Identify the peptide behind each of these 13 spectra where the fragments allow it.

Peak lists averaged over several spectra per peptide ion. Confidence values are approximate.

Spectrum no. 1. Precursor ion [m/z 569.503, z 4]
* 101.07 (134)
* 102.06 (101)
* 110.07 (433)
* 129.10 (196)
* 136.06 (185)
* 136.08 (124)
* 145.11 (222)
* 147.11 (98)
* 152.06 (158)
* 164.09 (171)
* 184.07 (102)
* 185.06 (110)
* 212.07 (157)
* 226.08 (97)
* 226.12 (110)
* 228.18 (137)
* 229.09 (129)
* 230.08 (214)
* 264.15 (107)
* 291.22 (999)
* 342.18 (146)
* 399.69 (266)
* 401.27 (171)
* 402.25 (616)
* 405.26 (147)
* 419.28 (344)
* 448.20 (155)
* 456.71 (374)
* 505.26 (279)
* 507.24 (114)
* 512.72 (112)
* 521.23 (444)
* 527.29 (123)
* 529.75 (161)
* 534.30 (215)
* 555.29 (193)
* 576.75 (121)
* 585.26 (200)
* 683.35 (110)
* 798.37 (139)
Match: (+144.10)-LC(+57.02)HQDNEQNDDNNDQK(+144.10), probability 0.99
Elemental formula: C83[13C]6H139N29[15N]2O37S
Calculated monoisotopic mass: 2273.9811 Da
Cleavages seen: 9 of 15
Labelled peaks:
* 101.07 (134) immonium Q
* 102.06 (101) immonium E
* 110.07 (433) immonium H
* 129.10 (196) ?
* 136.06 (185) ?
* 136.08 (124) ?
* 145.11 (222) whole tag
* 147.11 (98) ?
* 152.06 (158) ?
* 164.09 (171) ?
* 184.07 (102) ?
* 185.06 (110) ?
* 212.07 (157) ?
* 226.08 (97) ?
* 226.12 (110) ?
* 228.18 (137) ?
* 229.09 (129) internal NN
* 230.08 (214) internal DN
* 264.15 (107) ?
* 291.22 (999) y1
* 342.18 (146) b4^2
* 399.69 (266) b5^2
* 401.27 (171) y2-18
* 402.25 (616) y2-17
* 405.26 (147) ?
* 419.28 (344) y2
* 448.20 (155) b6-17^2
* 456.71 (374) b6^2
* 505.26 (279) ?
* 507.24 (114) ?
* 512.72 (112) b7-17^2
* 521.23 (444) b7^2
* 527.29 (123) a3
* 529.75 (161) ?
* 534.30 (215) y3
* 555.29 (193) b3
* 576.75 (121) b8-17^2
* 585.26 (200) b8^2
* 683.35 (110) b4
* 798.37 (139) b5

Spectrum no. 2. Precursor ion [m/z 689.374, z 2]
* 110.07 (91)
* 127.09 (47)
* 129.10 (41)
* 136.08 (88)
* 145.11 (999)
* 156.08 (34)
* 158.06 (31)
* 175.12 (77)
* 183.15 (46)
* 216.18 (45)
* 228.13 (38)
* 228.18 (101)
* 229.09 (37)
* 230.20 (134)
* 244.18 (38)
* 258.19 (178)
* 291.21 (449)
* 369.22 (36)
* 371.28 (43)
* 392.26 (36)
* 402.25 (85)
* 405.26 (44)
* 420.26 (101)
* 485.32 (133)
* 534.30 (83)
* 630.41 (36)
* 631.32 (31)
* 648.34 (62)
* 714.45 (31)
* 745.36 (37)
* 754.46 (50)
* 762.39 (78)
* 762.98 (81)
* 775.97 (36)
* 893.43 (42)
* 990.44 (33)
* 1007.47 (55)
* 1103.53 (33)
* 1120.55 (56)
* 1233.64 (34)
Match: (+144.10)-ILNMNNNEK(+144.10), probability 0.99
Elemental formula: C52[13C]6H100N16[15N]2O18S
Calculated monoisotopic mass: 1376.7326 Da
Cleavages seen: 8 of 8
Labelled peaks:
* 110.07 (91) ?
* 127.09 (47) ?
* 129.10 (41) ?
* 136.08 (88) ?
* 145.11 (999) whole tag
* 156.08 (34) ?
* 158.06 (31) ?
* 175.12 (77) ?
* 183.15 (46) ?
* 216.18 (45) ?
* 228.13 (38) internal LN
* 228.18 (101) ?
* 229.09 (37) internal NN
* 230.20 (134) a1
* 244.18 (38) ?
* 258.19 (178) b1
* 291.21 (449) y1
* 369.22 (36) ?
* 371.28 (43) b2
* 392.26 (36) ?
* 402.25 (85) y2-18
* 405.26 (44) ?
* 420.26 (101) y2
* 485.32 (133) b3
* 534.30 (83) y3
* 630.41 (36) ?
* 631.32 (31) y4-17
* 648.34 (62) y4
* 714.45 (31) ?
* 745.36 (37) y5-17
* 754.46 (50) ?
* 762.39 (78) y5
* 762.98 (81) ?
* 775.97 (36) ?
* 893.43 (42) y6
* 990.44 (33) y7-17
* 1007.47 (55) y7
* 1103.53 (33) y8-17
* 1120.55 (56) y8
* 1233.64 (34) ?

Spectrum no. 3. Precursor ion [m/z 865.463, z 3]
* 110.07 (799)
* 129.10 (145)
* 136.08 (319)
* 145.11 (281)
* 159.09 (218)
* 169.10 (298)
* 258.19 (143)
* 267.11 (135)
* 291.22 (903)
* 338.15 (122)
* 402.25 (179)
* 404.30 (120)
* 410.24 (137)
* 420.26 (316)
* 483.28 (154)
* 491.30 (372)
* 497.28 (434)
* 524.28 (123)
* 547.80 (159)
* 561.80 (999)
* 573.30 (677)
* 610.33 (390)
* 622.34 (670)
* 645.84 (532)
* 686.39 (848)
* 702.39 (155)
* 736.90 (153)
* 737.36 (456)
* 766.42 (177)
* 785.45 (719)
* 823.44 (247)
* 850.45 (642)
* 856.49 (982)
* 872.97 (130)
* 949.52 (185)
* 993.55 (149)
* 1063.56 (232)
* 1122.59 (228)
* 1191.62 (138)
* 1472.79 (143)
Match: (+144.10)-LEGELVAHEPAIQNVLDMAEK(+144.10), probability 0.99
Elemental formula: C108[13C]6H188N28[15N]2O36S
Calculated monoisotopic mass: 2593.3665 Da
Cleavages seen: 18 of 20
Labelled peaks:
* 110.07 (799) immonium H
* 129.10 (145) ?
* 136.08 (319) ?
* 145.11 (281) whole tag
* 159.09 (218) ?
* 169.10 (298) internal PA
* 258.19 (143) b1
* 267.11 (135) internal HE
* 291.22 (903) y1
* 338.15 (122) internal AHE
* 402.25 (179) y2-18
* 404.30 (120) ?
* 410.24 (137) internal PAIQ
* 420.26 (316) y2
* 483.28 (154) ?
* 491.30 (372) y3
* 497.28 (434) b8^2
* 524.28 (123) internal PAIQN
* 547.80 (159) ?
* 561.80 (999) b9^2
* 573.30 (677) b4
* 610.33 (390) b10^2
* 622.34 (670) y4
* 645.84 (532) b11^2
* 686.39 (848) b5
* 702.39 (155) b12^2
* 736.90 (153) y12^2
* 737.36 (456) y5
* 766.42 (177) b13^2
* 785.45 (719) b6
* 823.44 (247) b14^2
* 850.45 (642) y6
* 856.49 (982) b7
* 872.97 (130) b15^2
* 949.52 (185) y7
* 993.55 (149) b8
* 1063.56 (232) y8
* 1122.59 (228) b9
* 1191.62 (138) y9
* 1472.79 (143) y12

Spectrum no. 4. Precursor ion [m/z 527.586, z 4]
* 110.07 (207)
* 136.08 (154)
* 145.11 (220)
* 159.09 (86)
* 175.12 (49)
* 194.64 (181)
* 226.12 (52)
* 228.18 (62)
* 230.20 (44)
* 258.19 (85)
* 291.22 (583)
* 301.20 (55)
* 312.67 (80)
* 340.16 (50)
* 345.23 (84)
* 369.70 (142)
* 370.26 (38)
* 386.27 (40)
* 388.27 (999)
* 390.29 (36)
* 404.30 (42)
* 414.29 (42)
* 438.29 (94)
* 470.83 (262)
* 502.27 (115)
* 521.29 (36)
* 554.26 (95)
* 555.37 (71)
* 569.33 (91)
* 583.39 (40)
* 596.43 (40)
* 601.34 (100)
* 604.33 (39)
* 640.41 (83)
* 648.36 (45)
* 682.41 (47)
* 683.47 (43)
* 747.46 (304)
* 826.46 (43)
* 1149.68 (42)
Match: (+144.10)-LSPIIK(+144.10)PQNVDLIPK(+144.10), probability 0.99
Elemental formula: C90[13C]9H171N22[15N]3O24
Calculated monoisotopic mass: 2106.3142 Da
Cleavages seen: 9 of 14
Labelled peaks:
* 110.07 (207) ?
* 136.08 (154) ?
* 145.11 (220) whole tag
* 159.09 (86) ?
* 175.12 (49) ?
* 194.64 (181) y2^2
* 226.12 (52) internal PQ
* 228.18 (62) ?
* 230.20 (44) a1
* 258.19 (85) b1
* 291.22 (583) y1
* 301.20 (55) ?
* 312.67 (80) ?
* 340.16 (50) internal PQN
* 345.23 (84) b2
* 369.70 (142) ?
* 370.26 (38) y2-18
* 386.27 (40) ?
* 388.27 (999) y2
* 390.29 (36) ?
* 404.30 (42) ?
* 414.29 (42) a3
* 438.29 (94) ?
* 470.83 (262) b6^2
* 502.27 (115) ?
* 521.29 (36) ?
* 554.26 (95) internal PQNVD
* 555.37 (71) b4
* 569.33 (91) ?
* 583.39 (40) b8^2
* 596.43 (40) y4-18
* 601.34 (100) ?
* 604.33 (39) ?
* 640.41 (83) b9^2
* 648.36 (45) ?
* 682.41 (47) ?
* 683.47 (43) ?
* 747.46 (304) b11^2
* 826.46 (43) ?
* 1149.68 (42) y9-18

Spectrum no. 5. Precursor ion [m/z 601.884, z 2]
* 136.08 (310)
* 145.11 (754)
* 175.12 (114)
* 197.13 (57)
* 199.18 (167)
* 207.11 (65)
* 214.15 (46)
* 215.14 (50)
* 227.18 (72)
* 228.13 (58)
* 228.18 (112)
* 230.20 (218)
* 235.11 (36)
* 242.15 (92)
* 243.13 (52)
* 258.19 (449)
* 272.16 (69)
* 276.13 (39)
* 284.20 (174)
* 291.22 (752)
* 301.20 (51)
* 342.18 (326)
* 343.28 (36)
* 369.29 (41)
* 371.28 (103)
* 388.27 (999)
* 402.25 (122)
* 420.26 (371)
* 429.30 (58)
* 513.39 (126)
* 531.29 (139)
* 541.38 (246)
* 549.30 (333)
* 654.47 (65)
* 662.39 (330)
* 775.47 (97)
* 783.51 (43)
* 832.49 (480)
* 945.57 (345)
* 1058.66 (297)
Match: (+144.10)-LIGLIEEK(+144.10), probability 0.99
Elemental formula: C50[13C]6H99N11[15N]2O15
Calculated monoisotopic mass: 1201.7526 Da
Cleavages seen: 7 of 7
Organism: Plasmodium falciparum
Labelled peaks:
* 136.08 (310) ?
* 145.11 (754) whole tag
* 175.12 (114) ?
* 197.13 (57) ?
* 199.18 (167) internal LI-28
* 207.11 (65) ?
* 214.15 (46) ?
* 215.14 (50) internal IE-28
* 227.18 (72) internal LI
* 228.13 (58) ?
* 228.18 (112) ?
* 230.20 (218) a1
* 235.11 (36) ?
* 242.15 (92) ?
* 243.13 (52) internal IE
* 258.19 (449) b1
* 272.16 (69) ?
* 276.13 (39) ?
* 284.20 (174) internal IGL
* 291.22 (752) y1
* 301.20 (51) ?
* 342.18 (326) ?
* 343.28 (36) a2
* 369.29 (41) ?
* 371.28 (103) b2
* 388.27 (999) ?
* 402.25 (122) y2-18
* 420.26 (371) y2
* 429.30 (58) ?
* 513.39 (126) a4
* 531.29 (139) y3-18
* 541.38 (246) b4
* 549.30 (333) y3
* 654.47 (65) b5
* 662.39 (330) y4
* 775.47 (97) y5
* 783.51 (43) b6
* 832.49 (480) y6
* 945.57 (345) y7
* 1058.66 (297) ?

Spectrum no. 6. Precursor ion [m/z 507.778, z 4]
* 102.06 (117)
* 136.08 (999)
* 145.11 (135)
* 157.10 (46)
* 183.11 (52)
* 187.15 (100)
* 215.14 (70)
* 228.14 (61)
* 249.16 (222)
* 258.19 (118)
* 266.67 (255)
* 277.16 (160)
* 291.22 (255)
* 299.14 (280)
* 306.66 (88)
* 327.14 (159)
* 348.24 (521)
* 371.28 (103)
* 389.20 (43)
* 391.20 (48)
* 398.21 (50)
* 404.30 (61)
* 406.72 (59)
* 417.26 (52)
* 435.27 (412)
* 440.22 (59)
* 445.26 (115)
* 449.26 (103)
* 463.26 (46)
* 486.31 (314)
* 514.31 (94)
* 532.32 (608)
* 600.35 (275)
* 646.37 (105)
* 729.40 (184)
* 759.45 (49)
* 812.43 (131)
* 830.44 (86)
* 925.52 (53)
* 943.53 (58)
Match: (+144.10)-LLDNETLYYLNPSGK(+144.10), probability 0.99
Elemental formula: C87[13C]6H146N20[15N]2O28
Calculated monoisotopic mass: 2027.0819 Da
Cleavages seen: 13 of 14
Labelled peaks:
* 102.06 (117) immonium E
* 136.08 (999) immonium Y
* 145.11 (135) whole tag
* 157.10 (46) ?
* 183.11 (52) ?
* 187.15 (100) internal TL-28
* 215.14 (70) internal TL
* 228.14 (61) internal LN
* 249.16 (222) internal LY-28
* 258.19 (118) b1
* 266.67 (255) y4^2
* 277.16 (160) internal LY
* 291.22 (255) y1
* 299.14 (280) internal NPS
* 306.66 (88) ?
* 327.14 (159) internal YY
* 348.24 (521) y2
* 371.28 (103) b2
* 389.20 (43) ?
* 391.20 (48) internal YLN
* 398.21 (50) ?
* 404.30 (61) ?
* 406.72 (59) ?
* 417.26 (52) y3-18
* 435.27 (412) y3
* 440.22 (59) internal LYY
* 445.26 (115) ?
* 449.26 (103) ?
* 463.26 (46) ?
* 486.31 (314) b3
* 514.31 (94) y4-18
* 532.32 (608) y4
* 600.35 (275) b4
* 646.37 (105) y5
* 729.40 (184) b5
* 759.45 (49) y6
* 812.43 (131) b6-18
* 830.44 (86) b6
* 925.52 (53) b7-18
* 943.53 (58) b7

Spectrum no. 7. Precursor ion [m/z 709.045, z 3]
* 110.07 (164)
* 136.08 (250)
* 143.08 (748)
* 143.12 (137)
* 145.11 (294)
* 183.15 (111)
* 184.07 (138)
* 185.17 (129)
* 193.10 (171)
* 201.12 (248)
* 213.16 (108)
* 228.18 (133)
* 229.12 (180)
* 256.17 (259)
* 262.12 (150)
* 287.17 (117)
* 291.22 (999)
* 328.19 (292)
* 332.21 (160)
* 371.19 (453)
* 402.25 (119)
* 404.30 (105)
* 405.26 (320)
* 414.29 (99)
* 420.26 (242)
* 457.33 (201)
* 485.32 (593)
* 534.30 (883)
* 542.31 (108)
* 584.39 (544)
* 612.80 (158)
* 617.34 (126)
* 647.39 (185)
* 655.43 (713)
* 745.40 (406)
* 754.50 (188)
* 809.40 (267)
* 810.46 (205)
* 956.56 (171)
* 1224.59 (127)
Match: (+144.10)-LNLVAVSDFNVGAM(+15.99)ENK(+144.10), probability 0.99
Elemental formula: C87[13C]6H153N23[15N]2O29S
Calculated monoisotopic mass: 2124.1129 Da
Cleavages seen: 9 of 16
Organism: Plasmodium falciparum
Labelled peaks:
* 110.07 (164) ?
* 136.08 (250) ?
* 143.08 (748) ?
* 143.12 (137) ?
* 145.11 (294) whole tag
* 183.15 (111) ?
* 184.07 (138) ?
* 185.17 (129) internal LV-28
* 193.10 (171) ?
* 201.12 (248) ?
* 213.16 (108) internal LV
* 228.18 (133) ?
* 229.12 (180) ?
* 256.17 (259) ?
* 262.12 (150) internal FN
* 287.17 (117) ?
* 291.22 (999) y1
* 328.19 (292) ?
* 332.21 (160) ?
* 371.19 (453) ?
* 402.25 (119) ?
* 404.30 (105) ?
* 405.26 (320) y2
* 414.29 (99) ?
* 420.26 (242) ?
* 457.33 (201) a3
* 485.32 (593) b3
* 534.30 (883) y3
* 542.31 (108) ?
* 584.39 (544) b4
* 612.80 (158) ?
* 617.34 (126) y4-64
* 647.39 (185) ?
* 655.43 (713) b5
* 745.40 (406) y6-64
* 754.50 (188) b6
* 809.40 (267) y6
* 810.46 (205) ?
* 956.56 (171) b8
* 1224.59 (127) ?

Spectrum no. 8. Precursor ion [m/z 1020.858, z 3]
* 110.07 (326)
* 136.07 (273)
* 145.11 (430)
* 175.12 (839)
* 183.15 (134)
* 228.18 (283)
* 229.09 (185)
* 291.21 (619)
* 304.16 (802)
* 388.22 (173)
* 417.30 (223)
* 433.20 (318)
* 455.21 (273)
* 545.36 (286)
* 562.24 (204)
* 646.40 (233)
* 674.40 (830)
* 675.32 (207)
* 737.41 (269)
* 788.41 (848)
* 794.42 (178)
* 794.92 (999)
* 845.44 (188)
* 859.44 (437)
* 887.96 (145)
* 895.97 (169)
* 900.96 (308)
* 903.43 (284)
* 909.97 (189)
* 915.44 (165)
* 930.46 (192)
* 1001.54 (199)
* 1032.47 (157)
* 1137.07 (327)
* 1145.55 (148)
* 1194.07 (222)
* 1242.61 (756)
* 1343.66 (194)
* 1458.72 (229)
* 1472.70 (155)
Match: (+144.10)-K(+144.10)QEPTEAEK(+144.10)DETPLEDIIEEER, probability 0.99
Elemental formula: C122[13C]9H214N31[15N]3O49
Calculated monoisotopic mass: 3059.5512 Da
Cleavages seen: 18 of 21
Labelled peaks:
* 110.07 (326) ?
* 136.07 (273) ?
* 145.11 (430) whole tag
* 175.12 (839) y1
* 183.15 (134) ?
* 228.18 (283) ?
* 229.09 (185) ?
* 291.21 (619) ?
* 304.16 (802) y2
* 388.22 (173) internal K(+144.10)D
* 417.30 (223) b1
* 433.20 (318) y3
* 455.21 (273) internal PLED
* 545.36 (286) b2
* 562.24 (204) y4
* 646.40 (233) a3
* 674.40 (830) b3
* 675.32 (207) y5
* 737.41 (269) b9^2
* 788.41 (848) y6
* 794.42 (178) ?
* 794.92 (999) b10^2
* 845.44 (188) ?
* 859.44 (437) b11^2
* 887.96 (145) ?
* 895.97 (169) ?
* 900.96 (308) b12-18^2
* 903.43 (284) y7
* 909.97 (189) b12^2
* 915.44 (165) ?
* 930.46 (192) y14^2
* 1001.54 (199) b6
* 1032.47 (157) y8
* 1137.07 (327) b16^2
* 1145.55 (148) y9
* 1194.07 (222) y19^2
* 1242.61 (756) y10
* 1343.66 (194) y11
* 1458.72 (229) ?
* 1472.70 (155) y12

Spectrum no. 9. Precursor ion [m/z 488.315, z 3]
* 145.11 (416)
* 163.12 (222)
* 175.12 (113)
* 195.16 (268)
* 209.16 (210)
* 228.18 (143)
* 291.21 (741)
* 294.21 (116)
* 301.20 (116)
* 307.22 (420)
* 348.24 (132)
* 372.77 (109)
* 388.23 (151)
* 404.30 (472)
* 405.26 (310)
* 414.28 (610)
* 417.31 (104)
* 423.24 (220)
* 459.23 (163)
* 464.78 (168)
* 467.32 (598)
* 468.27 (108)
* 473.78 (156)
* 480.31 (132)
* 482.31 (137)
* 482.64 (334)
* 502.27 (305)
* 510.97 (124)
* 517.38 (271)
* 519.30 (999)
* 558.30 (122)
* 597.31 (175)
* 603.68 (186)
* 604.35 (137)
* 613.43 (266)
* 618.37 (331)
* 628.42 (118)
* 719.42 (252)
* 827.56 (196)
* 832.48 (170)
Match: (+144.10)-K(+144.10)ITLTVNNK(+144.10), probability 0.99
Elemental formula: C57[13C]9H119N16[15N]3O17
Calculated monoisotopic mass: 1461.9244 Da
Cleavages seen: 6 of 8
Labelled peaks:
* 145.11 (416) whole tag
* 163.12 (222) ?
* 175.12 (113) ?
* 195.16 (268) ?
* 209.16 (210) b1^2
* 228.18 (143) ?
* 291.21 (741) y1
* 294.21 (116) ?
* 301.20 (116) ?
* 307.22 (420) b3-18^2
* 348.24 (132) ?
* 372.77 (109) b4^2
* 388.23 (151) y2-17
* 404.30 (472) ?
* 405.26 (310) y2
* 414.28 (610) b5-18^2
* 417.31 (104) b1
* 423.24 (220) ?
* 459.23 (163) ?
* 464.78 (168) ?
* 467.32 (598) ?
* 468.27 (108) ?
* 473.78 (156) ?
* 480.31 (132) ?
* 482.31 (137) precursor-18^3
* 482.64 (334) precursor-17^3
* 502.27 (305) y3-17
* 510.97 (124) ?
* 517.38 (271) ?
* 519.30 (999) y3
* 558.30 (122) ?
* 597.31 (175) ?
* 603.68 (186) ?
* 604.35 (137) ?
* 613.43 (266) b3-18
* 618.37 (331) y4
* 628.42 (118) ?
* 719.42 (252) y5
* 827.56 (196) b5-18
* 832.48 (170) ?

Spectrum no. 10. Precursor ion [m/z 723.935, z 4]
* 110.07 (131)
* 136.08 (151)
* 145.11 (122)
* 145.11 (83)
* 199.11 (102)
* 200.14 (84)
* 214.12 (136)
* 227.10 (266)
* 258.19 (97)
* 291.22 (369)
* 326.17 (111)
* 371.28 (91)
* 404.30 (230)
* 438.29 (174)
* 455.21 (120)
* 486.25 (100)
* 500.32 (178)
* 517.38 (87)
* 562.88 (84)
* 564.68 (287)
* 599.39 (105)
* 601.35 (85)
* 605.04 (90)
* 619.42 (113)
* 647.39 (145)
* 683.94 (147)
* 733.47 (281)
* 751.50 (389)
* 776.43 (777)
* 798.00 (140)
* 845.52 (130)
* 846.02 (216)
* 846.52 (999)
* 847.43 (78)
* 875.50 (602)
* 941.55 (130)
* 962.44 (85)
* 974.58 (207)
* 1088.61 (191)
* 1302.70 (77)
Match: (+144.10)-LLEFEVVNIPEVEITK(+144.10)PHIIK(+144.10), probability 0.99
Elemental formula: C128[13C]9H226N29[15N]3O35
Calculated monoisotopic mass: 2891.7101 Da
Cleavages seen: 18 of 20
Labelled peaks:
* 110.07 (131) immonium H
* 136.08 (151) ?
* 145.11 (122) whole tag
* 145.11 (83) ?
* 199.11 (102) internal PE-28
* 200.14 (84) ?
* 214.12 (136) internal VN
* 227.10 (266) internal PE
* 258.19 (97) b1
* 291.22 (369) y1
* 326.17 (111) internal PEV
* 371.28 (91) b2
* 404.30 (230) y2
* 438.29 (174) ?
* 455.21 (120) internal PEVE
* 486.25 (100) ?
* 500.32 (178) b3
* 517.38 (87) y3
* 562.88 (84) y7^2
* 564.68 (287) y12^3
* 599.39 (105) ?
* 601.35 (85) ?
* 605.04 (90) ?
* 619.42 (113) y8^2
* 647.39 (145) b4
* 683.94 (147) y9^2
* 733.47 (281) y10^2
* 751.50 (389) y5
* 776.43 (777) b5
* 798.00 (140) y11^2
* 845.52 (130) ?
* 846.02 (216) ?
* 846.52 (999) y12^2
* 847.43 (78) ?
* 875.50 (602) b6
* 941.55 (130) ?
* 962.44 (85) ?
* 974.58 (207) b7
* 1088.61 (191) b8
* 1302.70 (77) ?

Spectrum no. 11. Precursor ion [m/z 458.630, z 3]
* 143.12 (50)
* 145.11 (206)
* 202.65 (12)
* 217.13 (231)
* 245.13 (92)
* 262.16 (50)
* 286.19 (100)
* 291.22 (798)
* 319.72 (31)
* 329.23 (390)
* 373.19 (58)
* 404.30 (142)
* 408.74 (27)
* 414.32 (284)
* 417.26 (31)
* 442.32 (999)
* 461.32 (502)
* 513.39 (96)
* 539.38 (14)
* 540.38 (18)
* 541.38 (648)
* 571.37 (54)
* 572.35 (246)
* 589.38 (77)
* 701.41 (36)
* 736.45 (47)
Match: (+144.10)-LALVPFQGIK(+144.10), probability 0.99
Elemental formula: C61[13C]6H112N14[15N]2O14
Calculated monoisotopic mass: 1372.8686 Da
Cleavages seen: 8 of 9
Labelled peaks:
* 143.12 (50) ?
* 145.11 (206) whole tag
* 202.65 (12) y2^2
* 217.13 (231) internal PF-28
* 245.13 (92) internal PF
* 262.16 (50) ?
* 286.19 (100) ?
* 291.22 (798) y1
* 319.72 (31) ?
* 329.23 (390) b2
* 373.19 (58) internal PFQ
* 404.30 (142) y2
* 408.74 (27) y6-17^2
* 414.32 (284) a3
* 417.26 (31) y6^2
* 442.32 (999) b3
* 461.32 (502) y3
* 513.39 (96) a4
* 539.38 (14) ?
* 540.38 (18) ?
* 541.38 (648) b4
* 571.37 (54) y4-18
* 572.35 (246) y4-17
* 589.38 (77) y4
* 701.41 (36) ?
* 736.45 (47) y5

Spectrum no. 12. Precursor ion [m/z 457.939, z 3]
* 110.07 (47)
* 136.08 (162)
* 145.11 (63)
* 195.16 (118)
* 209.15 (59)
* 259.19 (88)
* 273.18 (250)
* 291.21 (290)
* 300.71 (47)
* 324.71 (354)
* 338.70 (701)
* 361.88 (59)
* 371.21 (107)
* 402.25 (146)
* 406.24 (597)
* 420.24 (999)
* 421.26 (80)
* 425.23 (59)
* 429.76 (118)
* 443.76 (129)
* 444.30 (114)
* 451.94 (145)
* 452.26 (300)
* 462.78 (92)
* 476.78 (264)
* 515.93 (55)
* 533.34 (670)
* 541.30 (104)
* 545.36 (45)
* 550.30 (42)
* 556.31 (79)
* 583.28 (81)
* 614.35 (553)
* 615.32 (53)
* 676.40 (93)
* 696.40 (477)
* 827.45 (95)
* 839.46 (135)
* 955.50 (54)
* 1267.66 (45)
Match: (+144.10)-K(+144.10)QMYIEK(+144.10), probability 0.99
Elemental formula: C54[13C]9H106N13[15N]3O15S
Calculated monoisotopic mass: 1370.7957 Da
Cleavages seen: 6 of 6
Labelled peaks:
* 110.07 (47) ?
* 136.08 (162) immonium Y
* 145.11 (63) whole tag
* 195.16 (118) ?
* 209.15 (59) b1^2
* 259.19 (88) ?
* 273.18 (250) b2^2
* 291.21 (290) y1
* 300.71 (47) ?
* 324.71 (354) ?
* 338.70 (701) b3^2
* 361.88 (59) ?
* 371.21 (107) ?
* 402.25 (146) y2-18
* 406.24 (597) ?
* 420.24 (999) b4^2
* 421.26 (80) ?
* 425.23 (59) ?
* 429.76 (118) ?
* 443.76 (129) ?
* 444.30 (114) ?
* 451.94 (145) precursor-18^3
* 452.26 (300) precursor-17^3
* 462.78 (92) ?
* 476.78 (264) b5^2
* 515.93 (55) ?
* 533.34 (670) y3
* 541.30 (104) b6^2
* 545.36 (45) b2
* 550.30 (42) ?
* 556.31 (79) ?
* 583.28 (81) ?
* 614.35 (553) ?
* 615.32 (53) ?
* 676.40 (93) b3
* 696.40 (477) y4
* 827.45 (95) y5
* 839.46 (135) b4
* 955.50 (54) y6
* 1267.66 (45) ?

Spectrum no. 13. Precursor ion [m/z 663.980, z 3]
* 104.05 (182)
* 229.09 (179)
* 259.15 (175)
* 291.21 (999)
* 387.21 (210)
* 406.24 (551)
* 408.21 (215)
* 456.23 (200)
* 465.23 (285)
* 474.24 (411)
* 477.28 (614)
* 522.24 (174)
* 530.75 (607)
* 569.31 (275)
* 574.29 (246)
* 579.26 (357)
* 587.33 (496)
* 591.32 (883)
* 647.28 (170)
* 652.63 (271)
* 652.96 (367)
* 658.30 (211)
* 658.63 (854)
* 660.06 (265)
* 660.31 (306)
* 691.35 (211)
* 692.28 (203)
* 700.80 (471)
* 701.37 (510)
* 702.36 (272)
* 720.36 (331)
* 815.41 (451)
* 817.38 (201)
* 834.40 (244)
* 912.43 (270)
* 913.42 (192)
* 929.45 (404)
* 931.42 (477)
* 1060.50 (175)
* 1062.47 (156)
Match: (+144.10)-IFTHGDDMFSSW(+15.99)DK(+144.10), probability 0.80; or (+144.10)-IFTHGDDM(+15.99)FSSWDK(+144.10), probability 0.05
Labelled peaks under the best match:
* 104.05 (182) immonium M
* 229.09 (179) ?
* 259.15 (175) ?
* 291.21 (999) y1
* 387.21 (210) ?
* 406.24 (551) y2
* 408.21 (215) b6^2
* 456.23 (200) y6-18^2
* 465.23 (285) y6^2
* 474.24 (411) ?
* 477.28 (614) ?
* 522.24 (174) b8-18^2
* 530.75 (607) y7^2
* 569.31 (275) ?
* 574.29 (246) ?
* 579.26 (357) y8-18^2
* 587.33 (496) ?
* 591.32 (883) ?
* 647.28 (170) ?
* 652.63 (271) ?
* 652.96 (367) ?
* 658.30 (211) precursor-17^3
* 658.63 (854) ?
* 660.06 (265) ?
* 660.31 (306) ?
* 691.35 (211) ?
* 692.28 (203) ?
* 700.80 (471) ?
* 701.37 (510) ?
* 702.36 (272) ?
* 720.36 (331) ?
* 815.41 (451) b6
* 817.38 (201) ?
* 834.40 (244) ?
* 912.43 (270) b7-18
* 913.42 (192) b7-18 iso1
* 929.45 (404) y6
* 931.42 (477) ?
* 1060.50 (175) y7
* 1062.47 (156) ?

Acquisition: Source species: Plasmodium falciparum. Fragmentation technique: HCD.